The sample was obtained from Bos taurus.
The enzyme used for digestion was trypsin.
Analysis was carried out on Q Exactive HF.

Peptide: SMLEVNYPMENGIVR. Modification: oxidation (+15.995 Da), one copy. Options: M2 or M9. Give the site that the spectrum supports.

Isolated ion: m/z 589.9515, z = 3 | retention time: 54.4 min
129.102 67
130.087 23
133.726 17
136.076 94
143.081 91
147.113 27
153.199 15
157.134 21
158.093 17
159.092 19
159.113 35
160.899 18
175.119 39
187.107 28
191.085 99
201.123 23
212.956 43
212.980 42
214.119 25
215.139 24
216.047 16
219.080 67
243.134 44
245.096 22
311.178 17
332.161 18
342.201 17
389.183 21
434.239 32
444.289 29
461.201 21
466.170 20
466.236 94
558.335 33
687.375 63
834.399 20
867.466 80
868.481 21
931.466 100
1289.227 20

There is a fit between b2 at 219.080, y8^2 at 466.236 and y8 at 931.466 and M9, and none between b2 at 219.080, y8^2 at 466.236 and y8 at 931.466 and M2. So it is M9: SMLEVNYPM[+15.9949]ENGIVR.

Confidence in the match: firm
Assigned peaks: 136.08 is imm(Y) | 158.09 is y1-17 | 175.12 is y1 | 191.09 is a2 | 214.12 is internal-VN | 215.14 is internal-LE-28 | 219.08 is b2 | 243.13 is internal-LE | 245.10 is internal-PM[+15.9949] | 332.16 is b3 | 342.20 is internal-LEV | 434.24 is y8-64^2 | 444.29 is y4 | 461.20 is b4 | 466.24 is y8^2 | 558.34 is y5 | 687.38 is y6 | 834.40 is y7 | 867.47 is y8-64 | 931.47 is y8